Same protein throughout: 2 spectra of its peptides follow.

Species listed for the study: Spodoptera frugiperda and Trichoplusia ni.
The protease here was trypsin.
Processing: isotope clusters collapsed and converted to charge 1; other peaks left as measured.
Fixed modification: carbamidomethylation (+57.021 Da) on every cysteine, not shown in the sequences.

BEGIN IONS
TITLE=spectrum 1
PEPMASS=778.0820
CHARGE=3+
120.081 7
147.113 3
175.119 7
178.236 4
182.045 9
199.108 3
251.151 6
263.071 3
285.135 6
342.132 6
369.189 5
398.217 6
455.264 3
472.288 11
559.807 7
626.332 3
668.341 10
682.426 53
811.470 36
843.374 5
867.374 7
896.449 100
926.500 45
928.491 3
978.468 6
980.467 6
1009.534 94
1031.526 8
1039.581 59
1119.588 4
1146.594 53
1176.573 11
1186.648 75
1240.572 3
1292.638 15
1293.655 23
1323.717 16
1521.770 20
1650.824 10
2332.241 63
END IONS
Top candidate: RPDVAEIDLHFLDEPIPTVR
Posterior probability: 0.99
Lower-ranked matches: none close
Fragment annotation: 120.081 = immonium F, 175.119 = y1, 199.108 = internal-PT, 251.151 = internal-LH, 285.135 = internal-HF, 342.132 = internal-DEP, 369.189 = b3, 398.217 = internal-LHF, 455.264 = y4-NH3, 472.288 = y4, 668.341 = b6, 682.426 = y6, 811.470 = y7, 896.449 = b8, 926.500 = y8, 1009.534 = b9, 1031.526 = y18-NH3^2, 1039.581 = y9, 1146.594 = b10, 1186.648 = y10, 1293.655 = b11, 1323.717 = y11, 1521.770 = b13, 1650.824 = b14, 2332.241 = precursor

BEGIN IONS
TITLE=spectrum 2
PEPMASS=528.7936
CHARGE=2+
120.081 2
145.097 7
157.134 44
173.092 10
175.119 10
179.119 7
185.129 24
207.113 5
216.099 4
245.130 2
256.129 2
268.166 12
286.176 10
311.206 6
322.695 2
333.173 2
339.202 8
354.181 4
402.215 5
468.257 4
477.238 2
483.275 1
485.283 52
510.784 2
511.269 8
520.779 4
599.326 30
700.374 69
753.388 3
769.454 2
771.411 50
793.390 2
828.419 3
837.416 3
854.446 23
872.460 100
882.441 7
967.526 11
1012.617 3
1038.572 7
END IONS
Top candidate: ALTATNPNVR
Posterior probability: 0.99
Lower-ranked matches: none close
Fragment annotation: 145.097 = internal-TA-CO, 157.134 = a2, 173.092 = internal-TA, 175.119 = y1, 185.129 = b2, 216.099 = internal-TN, 268.166 = b3-H2O, 286.176 = b3, 339.202 = b4-H2O, 468.257 = y4-NH3, 485.283 = y4, 599.326 = y5, 700.374 = y6, 771.411 = y7, 854.446 = y8-H2O, 872.460 = y8, 967.526 = y9-H2O

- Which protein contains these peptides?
  Protein mini spindles isoform X1 (LOC113499822, A0A7E5W6N2, Trichoplusia ni).